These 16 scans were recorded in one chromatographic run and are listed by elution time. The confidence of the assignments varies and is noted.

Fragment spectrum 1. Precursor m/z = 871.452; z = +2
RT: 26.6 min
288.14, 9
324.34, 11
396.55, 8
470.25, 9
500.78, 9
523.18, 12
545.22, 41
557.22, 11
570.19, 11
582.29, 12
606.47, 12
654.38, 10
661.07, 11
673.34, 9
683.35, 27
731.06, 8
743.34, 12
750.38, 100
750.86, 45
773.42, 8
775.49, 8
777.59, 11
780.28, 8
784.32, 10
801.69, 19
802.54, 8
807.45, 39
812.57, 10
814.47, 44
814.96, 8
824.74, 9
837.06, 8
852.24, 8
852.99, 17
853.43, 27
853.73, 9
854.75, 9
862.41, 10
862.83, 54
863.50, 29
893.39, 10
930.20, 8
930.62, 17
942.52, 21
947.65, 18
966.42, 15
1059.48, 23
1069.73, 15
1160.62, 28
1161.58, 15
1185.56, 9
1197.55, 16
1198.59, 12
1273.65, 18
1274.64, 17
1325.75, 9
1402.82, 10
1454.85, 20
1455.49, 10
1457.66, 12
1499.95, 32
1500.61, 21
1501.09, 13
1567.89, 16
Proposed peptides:
1. GGKPELTEEQKQEIR 99%
Calculated monoisotopic mass: 1740.9006 Da
Bonds covered: 13 of 14
Protein's organism: Prymnesium parvum
Matched peaks: [(750.38, "y12 2+"), (862.83, "precursor-H2O 2+"), (814.47, "y13 2+"), (545.22, "y4"), (1499.95, "y12"), (1160.62, "y9"), (683.35, "b7"), (1059.48, "y8"), (1454.85, "b13"), (801.69, "y6"), (1273.65, "y10"), (1274.64, "y10 isotope"), (930.62, "y7"), (1197.55, "b11"), (1567.89, "b14"), (1069.73, "b10"), (1161.58, "y9 isotope"), (1198.59, "b11 isotope"), (582.29, "b6"), (1402.82, "y11"), (812.57, "b8"), (288.14, "y2"), (673.34, "y5"), (1325.75, "b12"), (802.54, "y6 isotope")]

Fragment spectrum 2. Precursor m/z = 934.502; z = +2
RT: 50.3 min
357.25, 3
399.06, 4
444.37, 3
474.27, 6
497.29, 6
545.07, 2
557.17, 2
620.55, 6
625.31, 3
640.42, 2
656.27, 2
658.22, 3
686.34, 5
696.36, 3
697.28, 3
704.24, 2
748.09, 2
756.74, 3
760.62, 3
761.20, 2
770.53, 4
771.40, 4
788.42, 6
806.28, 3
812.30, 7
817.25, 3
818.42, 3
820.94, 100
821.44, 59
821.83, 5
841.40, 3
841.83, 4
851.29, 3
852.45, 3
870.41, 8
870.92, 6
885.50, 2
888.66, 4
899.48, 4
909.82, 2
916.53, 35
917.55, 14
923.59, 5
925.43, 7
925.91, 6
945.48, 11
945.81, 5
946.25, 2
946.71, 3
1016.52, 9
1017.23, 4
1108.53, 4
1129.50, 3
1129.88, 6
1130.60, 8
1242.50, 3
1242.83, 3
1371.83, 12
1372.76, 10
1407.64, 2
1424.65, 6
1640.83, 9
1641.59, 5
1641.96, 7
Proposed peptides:
1. VKPGDEILAGQC(+57.02)RPLSK 99%
Calculated monoisotopic mass: 1866.9986 Da
Bonds covered: 7 of 16
Protein's organism: Prymnesium parvum
Matched peaks: [(820.94, "y15 2+"), (1371.83, "y12"), (945.48, "y8"), (1372.76, "y12 isotope"), (1016.52, "y9"), (1640.83, "y15"), (870.41, "y7-H2O"), (1424.65, "b13"), (497.29, "b5"), (686.34, "y12 2+"), (923.59, "b9"), (1108.53, "b11"), (852.45, "b8"), (1242.83, "y11"), (444.37, "y4"), (1407.64, "b13-NH3")]

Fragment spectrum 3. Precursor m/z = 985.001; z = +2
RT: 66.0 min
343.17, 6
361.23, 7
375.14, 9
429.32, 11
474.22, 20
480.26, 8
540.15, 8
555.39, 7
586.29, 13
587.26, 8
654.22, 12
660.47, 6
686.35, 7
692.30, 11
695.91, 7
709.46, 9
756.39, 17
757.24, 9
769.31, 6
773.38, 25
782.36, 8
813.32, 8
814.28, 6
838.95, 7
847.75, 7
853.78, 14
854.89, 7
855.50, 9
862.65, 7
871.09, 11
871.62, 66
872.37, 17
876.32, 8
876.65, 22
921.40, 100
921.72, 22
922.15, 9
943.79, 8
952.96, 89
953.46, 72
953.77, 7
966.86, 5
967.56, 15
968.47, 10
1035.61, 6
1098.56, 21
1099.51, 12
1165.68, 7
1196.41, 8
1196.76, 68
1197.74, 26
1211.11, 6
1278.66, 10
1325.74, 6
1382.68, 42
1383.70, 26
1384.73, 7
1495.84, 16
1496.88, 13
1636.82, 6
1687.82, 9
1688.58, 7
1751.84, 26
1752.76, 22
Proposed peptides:
1. IM(+15.99)NVIGEPIDERGPVDAK 99%
Calculated monoisotopic mass: 1967.9986 Da
Bonds covered: 9 of 17
Protein's organism: Prymnesium parvum
Matched peaks: [(1196.76, "y11"), (871.62, "y8"), (1382.68, "y13"), (1383.70, "b12"), (1751.84, "b16"), (1197.74, "y11 isotope"), (773.38, "b7"), (876.65, "b16 2+"), (1752.76, "b16 isotope"), (1098.56, "b10"), (474.22, "b4"), (756.39, "b7-NH3"), (1495.84, "y14"), (1496.88, "y14 isotope"), (586.29, "y6"), (692.30, "b12 2+ or y13 2+"), (757.24, "b7-NH3 isotope"), (375.14, "b3"), (587.26, "b5"), (1384.73, "b12 isotope"), (1325.74, "y12"), (1636.82, "b15")]

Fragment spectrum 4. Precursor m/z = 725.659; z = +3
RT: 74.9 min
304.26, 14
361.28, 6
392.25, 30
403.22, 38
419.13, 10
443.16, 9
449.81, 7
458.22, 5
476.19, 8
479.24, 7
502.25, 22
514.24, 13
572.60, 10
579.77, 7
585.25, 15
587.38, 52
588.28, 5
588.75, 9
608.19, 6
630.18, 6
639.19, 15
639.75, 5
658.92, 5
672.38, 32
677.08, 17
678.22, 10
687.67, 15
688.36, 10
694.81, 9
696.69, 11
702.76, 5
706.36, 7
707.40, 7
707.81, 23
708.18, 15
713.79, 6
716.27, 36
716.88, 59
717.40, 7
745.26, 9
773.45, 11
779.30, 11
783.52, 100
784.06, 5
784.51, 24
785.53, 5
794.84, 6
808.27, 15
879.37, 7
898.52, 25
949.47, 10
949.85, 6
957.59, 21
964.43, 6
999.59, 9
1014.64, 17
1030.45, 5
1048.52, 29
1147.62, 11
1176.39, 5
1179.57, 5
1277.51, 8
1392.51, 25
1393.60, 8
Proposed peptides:
1. AAAGGDAAMDTDETDPVPEITK 90%
Calculated monoisotopic mass: 2173.9685 Da
Bonds covered: 12 of 21
Protein's organism: Prymnesium parvum
Matched peaks: [(783.52, "y7"), (587.38, "y5"), (716.27, "b9"), (672.38, "y12 2+"), (392.25, "y7 2+"), (1392.51, "b15"), (898.52, "y8"), (585.25, "b8"), (639.19, "b14 2+"), (514.24, "b7"), (696.69, "b15 2+"), (999.59, "y9"), (443.16, "b6"), (745.26, "b16 2+"), (588.75, "b13 2+"), (1393.60, "b15 isotope"), (1277.51, "b14"), (449.81, "y8 2+"), (579.77, "b13-H2O 2+"), (964.43, "b20 2+"), (630.18, "b14-H2O 2+"), (361.28, "y3"), (794.84, "b17 2+"), (1176.39, "b13"), (588.28, "y5 isotope")]

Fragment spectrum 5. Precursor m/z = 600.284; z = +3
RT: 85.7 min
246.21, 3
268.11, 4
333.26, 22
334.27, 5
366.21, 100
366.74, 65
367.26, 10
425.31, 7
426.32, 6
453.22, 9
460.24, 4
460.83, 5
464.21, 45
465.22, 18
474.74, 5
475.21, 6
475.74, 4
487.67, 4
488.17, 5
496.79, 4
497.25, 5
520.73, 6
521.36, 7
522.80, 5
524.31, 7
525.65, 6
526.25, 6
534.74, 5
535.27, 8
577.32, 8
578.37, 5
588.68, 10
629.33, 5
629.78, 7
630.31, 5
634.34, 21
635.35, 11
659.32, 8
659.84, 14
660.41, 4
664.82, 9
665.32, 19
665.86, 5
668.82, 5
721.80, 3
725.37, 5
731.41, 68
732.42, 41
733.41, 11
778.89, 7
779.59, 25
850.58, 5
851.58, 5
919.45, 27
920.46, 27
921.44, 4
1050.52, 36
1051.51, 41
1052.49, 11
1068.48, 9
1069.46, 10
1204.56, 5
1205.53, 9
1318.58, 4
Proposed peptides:
1. ELDLAEHEMPGLMSAR 98%
Calculated monoisotopic mass: 1797.8390 Da
Bonds covered: 9 of 15
Protein's organism: Prymnesium parvum
Matched peaks: [(366.21, "y7 2+"), (731.41, "y7"), (464.21, "y4"), (732.42, "y7 isotope"), (1050.52, "b9-H2O"), (919.45, "b8-H2O"), (333.26, "y3"), (634.34, "y6"), (465.22, "y4 isotope"), (635.35, "y6 isotope"), (664.82, "y12 2+"), (453.22, "b4-H2O"), (1068.48, "b9"), (659.32, "b12-H2O 2+"), (577.32, "y5"), (524.31, "b5-H2O"), (778.89, "y14 2+"), (1204.56, "b11-H2O"), (629.33, "y11 2+"), (534.74, "b9 2+"), (460.24, "b8-H2O 2+"), (246.21, "y2")]

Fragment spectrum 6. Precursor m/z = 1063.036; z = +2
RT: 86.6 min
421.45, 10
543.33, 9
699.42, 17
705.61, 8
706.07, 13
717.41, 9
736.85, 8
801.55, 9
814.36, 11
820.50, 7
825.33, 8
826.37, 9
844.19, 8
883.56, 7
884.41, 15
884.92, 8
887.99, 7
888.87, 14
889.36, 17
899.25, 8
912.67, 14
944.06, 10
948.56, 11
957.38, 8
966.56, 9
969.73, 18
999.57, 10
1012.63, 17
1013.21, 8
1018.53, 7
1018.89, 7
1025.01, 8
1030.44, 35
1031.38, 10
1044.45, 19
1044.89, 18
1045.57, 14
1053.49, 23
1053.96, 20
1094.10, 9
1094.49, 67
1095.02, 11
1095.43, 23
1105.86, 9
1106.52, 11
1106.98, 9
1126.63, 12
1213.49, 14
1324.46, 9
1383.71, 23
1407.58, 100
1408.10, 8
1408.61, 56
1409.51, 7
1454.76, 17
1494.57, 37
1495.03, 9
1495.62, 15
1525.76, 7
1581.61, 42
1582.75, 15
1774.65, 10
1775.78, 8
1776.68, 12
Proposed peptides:
1. IFC(+57.02)IHAGLSPDLNSPDQIK 90%
Calculated monoisotopic mass: 2124.0674 Da
Bonds covered: 6 of 18
Protein's organism: Prymnesium parvum
Matched peaks: [(1383.71, "y13"), (1053.96, "precursor-H2O 2+"), (1454.76, "y14"), (884.41, "a8"), (1213.49, "y11"), (912.67, "b8"), (1126.63, "y10"), (999.57, "b9"), (801.55, "y7"), (1324.46, "b12"), (1525.76, "b14")]

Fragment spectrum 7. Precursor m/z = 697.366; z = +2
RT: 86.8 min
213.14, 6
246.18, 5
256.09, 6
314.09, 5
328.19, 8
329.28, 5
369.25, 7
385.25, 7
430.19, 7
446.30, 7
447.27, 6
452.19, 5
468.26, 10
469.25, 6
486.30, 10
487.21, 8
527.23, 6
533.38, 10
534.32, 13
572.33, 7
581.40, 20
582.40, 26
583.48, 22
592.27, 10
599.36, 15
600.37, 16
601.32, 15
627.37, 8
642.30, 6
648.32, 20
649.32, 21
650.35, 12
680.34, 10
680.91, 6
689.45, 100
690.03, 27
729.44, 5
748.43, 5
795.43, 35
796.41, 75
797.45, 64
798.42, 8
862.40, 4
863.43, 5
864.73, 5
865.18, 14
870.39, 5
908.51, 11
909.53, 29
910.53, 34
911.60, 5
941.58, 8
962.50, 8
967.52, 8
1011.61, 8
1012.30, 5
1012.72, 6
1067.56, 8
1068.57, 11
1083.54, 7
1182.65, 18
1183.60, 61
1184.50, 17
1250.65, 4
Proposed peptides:
1. LVDGTIFDSSIAR 99%
Calculated monoisotopic mass: 1392.7249 Da
Bonds covered: 9 of 12
Protein's organism: Prymnesium parvum
Matched peaks: [(795.43, "y7"), (581.40, "b6-H2O"), (648.32, "y6"), (599.36, "b6"), (908.51, "y8"), (486.30, "b5"), (468.26, "b5-H2O"), (533.38, "y5"), (328.19, "b3"), (385.25, "b4"), (446.30, "y4"), (213.14, "b2"), (729.44, "b7-NH3"), (246.18, "y2")]

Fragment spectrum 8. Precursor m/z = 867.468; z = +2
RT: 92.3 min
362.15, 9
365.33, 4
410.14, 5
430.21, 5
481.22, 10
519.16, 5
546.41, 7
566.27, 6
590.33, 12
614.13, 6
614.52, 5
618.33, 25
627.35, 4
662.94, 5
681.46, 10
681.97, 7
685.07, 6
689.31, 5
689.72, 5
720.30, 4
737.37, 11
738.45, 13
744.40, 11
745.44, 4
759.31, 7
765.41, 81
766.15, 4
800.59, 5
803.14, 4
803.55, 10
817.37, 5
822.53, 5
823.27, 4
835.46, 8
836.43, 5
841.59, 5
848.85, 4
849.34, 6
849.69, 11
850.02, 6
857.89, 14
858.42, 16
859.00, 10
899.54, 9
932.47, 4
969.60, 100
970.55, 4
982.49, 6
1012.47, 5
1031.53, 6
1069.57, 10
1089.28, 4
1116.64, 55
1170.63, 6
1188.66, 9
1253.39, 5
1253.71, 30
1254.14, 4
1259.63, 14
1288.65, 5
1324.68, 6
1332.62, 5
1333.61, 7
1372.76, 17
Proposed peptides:
1. FVYAHFPINVALTNK 99%
Calculated monoisotopic mass: 1732.9301 Da
Bonds covered: 8 of 14
Protein's organism: Prymnesium parvum
Matched peaks: [(969.60, "y9"), (765.41, "b6"), (1116.64, "y10"), (1253.71, "y11"), (618.33, "b5"), (1372.76, "b12"), (858.42, "precursor-H2O 2+"), (1259.63, "b11"), (590.33, "a5"), (744.40, "y13 2+"), (737.37, "a6"), (481.22, "b4"), (362.15, "y3"), (1188.66, "b10"), (546.41, "y5"), (1170.63, "b10-H2O"), (1324.68, "y12"), (410.14, "b3"), (662.94, "y12 2+"), (970.55, "y9 isotope")]

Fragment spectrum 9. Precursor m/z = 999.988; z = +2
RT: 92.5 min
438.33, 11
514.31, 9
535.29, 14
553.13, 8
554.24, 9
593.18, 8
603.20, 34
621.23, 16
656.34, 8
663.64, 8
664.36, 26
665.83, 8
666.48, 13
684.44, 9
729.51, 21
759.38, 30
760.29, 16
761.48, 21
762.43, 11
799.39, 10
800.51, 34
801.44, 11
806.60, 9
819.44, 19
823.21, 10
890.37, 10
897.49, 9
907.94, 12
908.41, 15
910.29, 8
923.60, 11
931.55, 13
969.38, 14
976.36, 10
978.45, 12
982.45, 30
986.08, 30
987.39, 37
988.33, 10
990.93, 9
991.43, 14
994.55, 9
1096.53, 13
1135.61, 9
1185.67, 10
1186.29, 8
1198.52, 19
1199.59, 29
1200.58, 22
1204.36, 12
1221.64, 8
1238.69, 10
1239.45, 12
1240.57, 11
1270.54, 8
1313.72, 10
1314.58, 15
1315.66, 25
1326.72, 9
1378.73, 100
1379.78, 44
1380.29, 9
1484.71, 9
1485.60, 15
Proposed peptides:
1. GEM(+15.99)TWPWTPPAPPPPPPK 90%
Calculated monoisotopic mass: 1997.9710 Da
Bonds covered: 7 of 17
Protein's organism: Prymnesium parvum
Matched peaks: [(1378.73, "y13"), (1379.78, "y13 isotope"), (987.39, "b8-H2O"), (800.51, "y8"), (603.20, "b5-H2O"), (1199.59, "b10"), (1200.58, "b10 isotope"), (729.51, "y7"), (621.23, "b5"), (535.29, "y5"), (438.33, "y4"), (801.44, "y8 isotope"), (988.33, "b8-H2O isotope"), (897.49, "y9"), (994.55, "y10"), (990.93, "precursor-H2O 2+"), (593.18, "a5"), (1270.54, "b11")]

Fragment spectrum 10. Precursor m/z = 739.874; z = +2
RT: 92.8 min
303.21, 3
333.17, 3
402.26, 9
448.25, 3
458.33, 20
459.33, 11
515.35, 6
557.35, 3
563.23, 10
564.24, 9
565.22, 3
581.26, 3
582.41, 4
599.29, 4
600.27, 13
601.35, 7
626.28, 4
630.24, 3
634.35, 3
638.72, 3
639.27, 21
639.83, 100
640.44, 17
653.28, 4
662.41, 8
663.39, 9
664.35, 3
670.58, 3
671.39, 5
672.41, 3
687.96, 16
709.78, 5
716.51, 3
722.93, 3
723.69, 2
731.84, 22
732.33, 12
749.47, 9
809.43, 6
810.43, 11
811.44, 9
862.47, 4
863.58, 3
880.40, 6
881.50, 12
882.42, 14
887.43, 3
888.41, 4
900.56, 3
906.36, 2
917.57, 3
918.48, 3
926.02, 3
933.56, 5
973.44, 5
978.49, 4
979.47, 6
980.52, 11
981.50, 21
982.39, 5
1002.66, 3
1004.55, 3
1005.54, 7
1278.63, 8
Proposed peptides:
1. TTPSIVAFVDDGTR 90%
Calculated monoisotopic mass: 1477.7413 Da
Bonds covered: 8 of 13
Protein's organism: Prymnesium parvum
Matched peaks: [(731.84, "precursor-NH3 2+"), (639.27, "y12 2+"), (563.23, "y5"), (662.41, "y6"), (809.43, "y7"), (880.40, "y8"), (979.47, "y9"), (599.29, "b6"), (862.47, "y8-H2O"), (448.25, "y4"), (333.17, "y3"), (670.58, "b7")]

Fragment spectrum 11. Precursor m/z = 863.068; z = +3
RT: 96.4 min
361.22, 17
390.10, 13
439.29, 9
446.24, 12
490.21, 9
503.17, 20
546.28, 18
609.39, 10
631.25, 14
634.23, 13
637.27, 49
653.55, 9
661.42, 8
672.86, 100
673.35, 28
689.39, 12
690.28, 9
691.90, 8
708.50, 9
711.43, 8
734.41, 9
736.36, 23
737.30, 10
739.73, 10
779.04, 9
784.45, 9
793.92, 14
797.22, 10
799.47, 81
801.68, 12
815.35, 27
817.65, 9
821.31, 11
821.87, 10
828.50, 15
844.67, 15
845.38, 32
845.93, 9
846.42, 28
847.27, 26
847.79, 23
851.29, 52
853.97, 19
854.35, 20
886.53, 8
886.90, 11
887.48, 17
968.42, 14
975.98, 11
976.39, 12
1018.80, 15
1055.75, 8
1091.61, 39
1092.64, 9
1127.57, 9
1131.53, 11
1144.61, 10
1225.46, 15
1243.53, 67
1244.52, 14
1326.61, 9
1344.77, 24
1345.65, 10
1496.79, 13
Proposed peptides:
1. SQTFSTYADNQPGVNIQVFEGER 99%
Calculated monoisotopic mass: 2586.1987 Da
Bonds covered: 10 of 22
Protein's organism: Prymnesium parvum
Matched peaks: [(672.86, "y12 2+"), (1243.53, "b11"), (851.29, "y15 2+"), (637.27, "y5"), (1091.61, "y9"), (815.35, "b7"), (1344.77, "y12"), (736.36, "y6"), (546.28, "y9 2+"), (361.22, "y3"), (793.92, "y14 2+"), (968.42, "y17 2+"), (1244.52, "b11 isotope"), (1496.79, "b14"), (446.24, "b4-H2O"), (886.90, "y16 2+"), (975.98, "b18 2+"), (737.30, "y6 isotope"), (1345.65, "y12 isotope"), (1092.64, "y9 isotope"), (490.21, "y4")]

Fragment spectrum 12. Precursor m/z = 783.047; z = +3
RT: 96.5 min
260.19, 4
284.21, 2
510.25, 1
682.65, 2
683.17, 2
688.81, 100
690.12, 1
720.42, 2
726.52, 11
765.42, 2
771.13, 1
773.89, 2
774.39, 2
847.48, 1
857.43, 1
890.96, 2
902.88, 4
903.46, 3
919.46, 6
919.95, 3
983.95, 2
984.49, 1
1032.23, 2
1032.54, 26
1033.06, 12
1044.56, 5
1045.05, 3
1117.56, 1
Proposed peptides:
1. LGLPEGSQPMSFVFHGGSGSDIK 90%
Calculated monoisotopic mass: 2346.1314 Da
Bonds covered: 7 of 22
Protein's organism: Prymnesium parvum
Matched peaks: [(688.81, "y20 3+"), (1032.54, "y20 2+"), (726.52, "y21 3+ or y14-NH3 2+"), (919.46, "y18 2+"), (1044.56, "b21 2+"), (260.19, "y2"), (720.42, "y8"), (765.42, "b8-NH3"), (890.96, "y17 2+"), (983.95, "y19 2+"), (284.21, "b3"), (510.25, "b5"), (857.43, "y9")]

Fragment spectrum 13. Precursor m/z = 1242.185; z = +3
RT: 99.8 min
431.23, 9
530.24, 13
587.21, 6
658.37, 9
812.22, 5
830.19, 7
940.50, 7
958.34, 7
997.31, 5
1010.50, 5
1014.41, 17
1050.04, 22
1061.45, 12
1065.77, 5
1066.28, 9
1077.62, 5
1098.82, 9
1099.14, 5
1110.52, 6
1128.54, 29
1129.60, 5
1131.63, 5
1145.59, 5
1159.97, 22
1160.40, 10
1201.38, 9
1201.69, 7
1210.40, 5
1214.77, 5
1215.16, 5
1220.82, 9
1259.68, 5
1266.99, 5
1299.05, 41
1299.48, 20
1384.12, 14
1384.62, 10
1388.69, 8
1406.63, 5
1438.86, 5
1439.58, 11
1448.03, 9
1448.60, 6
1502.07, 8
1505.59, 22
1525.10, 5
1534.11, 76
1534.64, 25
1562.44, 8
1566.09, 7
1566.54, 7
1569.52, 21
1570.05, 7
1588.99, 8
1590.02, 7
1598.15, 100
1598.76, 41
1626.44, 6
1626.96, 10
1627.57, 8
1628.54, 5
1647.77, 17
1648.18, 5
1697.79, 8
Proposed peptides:
1. SDLDVGAGDQGIMFGYASDETENC(+57.02)MPLTHM(+15.99)M(+15.99)ATK 75%
2. SDLDVGAGDQGIMFGYASDETENC(+57.02)M(+15.99)PLTHM(+15.99)MATK 10%
3. SDLDVGAGDQGIMFGYASDETENC(+57.02)M(+15.99)PLTHMM(+15.99)ATK 10%
Protein's organism: Prymnesium parvum
Matched peaks under the best match: [(1598.15, "y29 2+"), (1534.11, "y27 2+"), (1299.05, "y22 2+"), (1128.54, "b12"), (1505.59, "y26 2+"), (1050.04, "y18 2+"), (1159.97, "y20 2+"), (1569.52, "y28 2+"), (1647.77, "y30 2+"), (1014.41, "y17 2+"), (1384.12, "y24 2+"), (530.24, "b5"), (1061.45, "y9"), (1439.58, "y25-NH3 2+ or y25-H2O 2+"), (1448.03, "y25 2+"), (658.37, "b7"), (1098.82, "y30 3+"), (431.23, "b4"), (1388.69, "b14-H2O"), (1697.79, "b17"), (958.34, "b10"), (940.50, "b10-H2O"), (1110.52, "b12-H2O"), (587.21, "b6"), (1266.99, "b24 2+"), (1406.63, "b14"), (1259.68, "b13"), (1525.10, "y27-H2O 2+"), (1131.63, "y19 2+"), (1129.60, "b12 isotope")]

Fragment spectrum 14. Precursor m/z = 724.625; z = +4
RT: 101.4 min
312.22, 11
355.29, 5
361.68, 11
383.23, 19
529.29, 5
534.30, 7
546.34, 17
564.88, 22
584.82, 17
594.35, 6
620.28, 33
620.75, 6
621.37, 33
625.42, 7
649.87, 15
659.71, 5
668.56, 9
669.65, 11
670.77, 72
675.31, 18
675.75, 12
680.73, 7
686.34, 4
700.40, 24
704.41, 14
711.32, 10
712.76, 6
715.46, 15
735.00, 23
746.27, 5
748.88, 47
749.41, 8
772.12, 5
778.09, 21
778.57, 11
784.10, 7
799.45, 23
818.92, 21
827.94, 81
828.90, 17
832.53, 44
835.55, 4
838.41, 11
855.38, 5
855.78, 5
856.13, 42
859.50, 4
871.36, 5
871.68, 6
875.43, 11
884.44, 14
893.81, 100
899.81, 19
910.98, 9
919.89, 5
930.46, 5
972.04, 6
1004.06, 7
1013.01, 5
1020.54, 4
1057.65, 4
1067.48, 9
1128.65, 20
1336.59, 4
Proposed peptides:
1. VVIAYEPVWAIGTGVTATPEQAQETHK 99%
Calculated monoisotopic mass: 2894.4814 Da
Bonds covered: 15 of 26
Protein's organism: Prymnesium parvum
Matched peaks: [(827.94, "y16 2+"), (670.77, "y12 2+"), (748.88, "y14 2+"), (620.28, "y11 2+"), (700.40, "b13 2+"), (799.45, "y15 2+"), (564.88, "b10 2+"), (818.92, "y16-H2O 2+"), (1128.65, "b10"), (899.81, "y25 3+"), (383.23, "b4"), (675.31, "b6"), (546.34, "b5"), (584.82, "y10 2+"), (649.87, "b12 2+"), (884.44, "y17 2+"), (675.75, "y19 3+"), (875.43, "y17-H2O 2+"), (778.57, "b15 2+"), (312.22, "b3"), (838.41, "y23 3+"), (711.32, "y13-H2O 2+"), (1067.48, "y9"), (910.98, "y18-H2O 2+"), (1004.06, "y19-H2O 2+"), (534.30, "y9 2+"), (871.68, "b8"), (919.89, "y18 2+"), (355.29, "a4"), (1013.01, "y19 2+"), (1057.65, "b9")]

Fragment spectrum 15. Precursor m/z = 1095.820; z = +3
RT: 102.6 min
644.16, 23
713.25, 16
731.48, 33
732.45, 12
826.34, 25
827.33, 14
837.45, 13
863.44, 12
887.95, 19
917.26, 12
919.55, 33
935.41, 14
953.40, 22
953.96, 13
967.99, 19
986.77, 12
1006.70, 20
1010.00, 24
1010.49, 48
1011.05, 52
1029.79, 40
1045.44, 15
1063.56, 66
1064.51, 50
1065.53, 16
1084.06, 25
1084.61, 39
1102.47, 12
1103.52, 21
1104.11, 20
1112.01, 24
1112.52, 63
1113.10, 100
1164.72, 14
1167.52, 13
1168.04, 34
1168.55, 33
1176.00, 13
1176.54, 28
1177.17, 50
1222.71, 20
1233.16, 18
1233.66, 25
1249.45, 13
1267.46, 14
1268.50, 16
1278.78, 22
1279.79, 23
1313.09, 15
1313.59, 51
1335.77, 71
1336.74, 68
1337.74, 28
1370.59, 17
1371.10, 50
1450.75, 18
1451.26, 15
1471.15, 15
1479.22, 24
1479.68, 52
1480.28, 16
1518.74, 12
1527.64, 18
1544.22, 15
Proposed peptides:
1. EAEGC(+57.02)DC(+57.02)LQGFNMTHSLGGGTGSGMGTLLISK 90%
Calculated monoisotopic mass: 3284.4570 Da
Bonds covered: 10 of 31
Matched peaks: [(1335.77, "y15"), (1336.74, "y15 isotope"), (1063.56, "y11"), (1064.51, "y11 isotope"), (1010.49, "y21 2+"), (731.48, "y7"), (919.55, "y9"), (1112.01, "b21 2+ or y23 2+"), (1278.78, "y14"), (1006.70, "y10"), (887.95, "y19 2+"), (1164.72, "y12"), (1267.46, "b11"), (935.41, "b8"), (1249.45, "b11-H2O"), (732.45, "y7 isotope")]

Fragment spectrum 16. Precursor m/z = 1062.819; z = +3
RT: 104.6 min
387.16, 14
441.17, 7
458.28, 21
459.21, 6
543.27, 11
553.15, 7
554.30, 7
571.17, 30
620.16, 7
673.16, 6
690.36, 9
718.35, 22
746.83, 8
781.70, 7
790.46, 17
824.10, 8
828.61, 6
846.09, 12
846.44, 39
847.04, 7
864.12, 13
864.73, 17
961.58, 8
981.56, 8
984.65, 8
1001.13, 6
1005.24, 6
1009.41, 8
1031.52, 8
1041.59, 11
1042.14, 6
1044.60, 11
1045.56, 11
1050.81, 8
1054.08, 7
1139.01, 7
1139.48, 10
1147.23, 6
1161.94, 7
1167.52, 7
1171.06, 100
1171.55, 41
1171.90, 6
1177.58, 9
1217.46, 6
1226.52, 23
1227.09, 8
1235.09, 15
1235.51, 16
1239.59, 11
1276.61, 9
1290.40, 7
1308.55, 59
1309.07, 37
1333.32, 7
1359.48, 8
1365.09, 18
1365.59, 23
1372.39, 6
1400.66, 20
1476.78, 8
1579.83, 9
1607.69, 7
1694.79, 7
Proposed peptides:
1. C(+57.02)PEALFQPSFLGMESPGVHETTYNSIM(+15.99)K 90%
Calculated monoisotopic mass: 3185.4508 Da
Bonds covered: 10 of 27
Matched peaks: [(1171.06, "y21 2+"), (1308.55, "y23 2+"), (846.44, "b7"), (571.17, "b5"), (1365.59, "y24 2+"), (718.35, "b6"), (458.28, "b4"), (1400.66, "y25 2+"), (790.46, "y14 2+"), (1235.51, "y22 2+"), (387.16, "b3"), (846.09, "y15-H2O 2+"), (1239.59, "y10"), (543.27, "a5"), (1579.83, "y14"), (690.36, "a6"), (1177.58, "b10"), (746.83, "y13 2+"), (1290.40, "b23 2+"), (1607.69, "b14"), (1694.79, "b15"), (459.21, "b4 isotope")]

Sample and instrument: The sample derives from Prymnesium parvum. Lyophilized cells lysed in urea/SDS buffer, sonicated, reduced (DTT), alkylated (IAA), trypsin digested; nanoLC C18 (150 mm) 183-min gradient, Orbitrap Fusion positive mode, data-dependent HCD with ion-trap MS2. Experimental condition: strain: 12B1; material: lyophilized cell pellet; extract: tryptic peptides (urea/SDS lysate). The enzyme used for digestion was trypsin. Instrument: Orbitrap Fusion (fragmentation by CID). The fragment scans are low resolution (about ±0.5 m/z).